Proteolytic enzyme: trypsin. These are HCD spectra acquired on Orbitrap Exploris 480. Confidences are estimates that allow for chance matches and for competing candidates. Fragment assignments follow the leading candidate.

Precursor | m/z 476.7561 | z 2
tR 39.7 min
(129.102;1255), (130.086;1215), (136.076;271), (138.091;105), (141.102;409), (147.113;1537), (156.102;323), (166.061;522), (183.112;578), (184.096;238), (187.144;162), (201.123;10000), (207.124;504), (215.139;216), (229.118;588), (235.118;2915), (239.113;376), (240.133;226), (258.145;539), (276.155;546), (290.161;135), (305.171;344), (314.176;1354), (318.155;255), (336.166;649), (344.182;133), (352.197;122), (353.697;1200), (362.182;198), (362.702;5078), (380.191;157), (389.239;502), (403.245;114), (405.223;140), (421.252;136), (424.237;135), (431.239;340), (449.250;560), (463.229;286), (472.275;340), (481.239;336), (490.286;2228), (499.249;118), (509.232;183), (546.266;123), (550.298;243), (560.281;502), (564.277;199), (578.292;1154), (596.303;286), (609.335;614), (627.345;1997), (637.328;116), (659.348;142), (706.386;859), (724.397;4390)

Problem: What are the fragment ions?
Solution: 129.102 y1-H2O, 130.086 y1-NH3, 147.113 y1, 187.144 internal TL-CO, 201.123 a2, 207.124 internal PH-CO, 215.139 internal TL, 229.118 b2, 235.118 internal PH, 239.113 internal HT, 258.145 y2-H2O, 276.155 y2, 305.171 y5-H2O^2+, 314.176 y5^2+, 318.155 internal PHT-H2O, 336.166 internal PHT, 344.182 internal TLE, 352.197 internal HTL, 353.697 y6-H2O^2+, 362.702 y6^2+, 389.239 y3, 449.250 internal LPHT, 463.229 b4, 472.275 y4-H2O, 481.239 internal HTLE, 490.286 y4, 546.266 b5-H2O, 564.277 b5, 578.292 internal PHTLE, 609.335 y5-H2O, 627.345 y5, 659.348 b6-H2O, 706.386 y6-H2O, 724.397 y6

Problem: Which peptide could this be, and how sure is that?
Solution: {"DLPHTLEK": 0.99}

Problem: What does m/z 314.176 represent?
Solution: m/z: 314.176 | Ion: y5^2+ | Description: the last 5 residues (HTLEK), charge 2+

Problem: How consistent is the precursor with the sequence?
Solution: Calculated m/z 476.7585 implies an error of -5.1 ppm.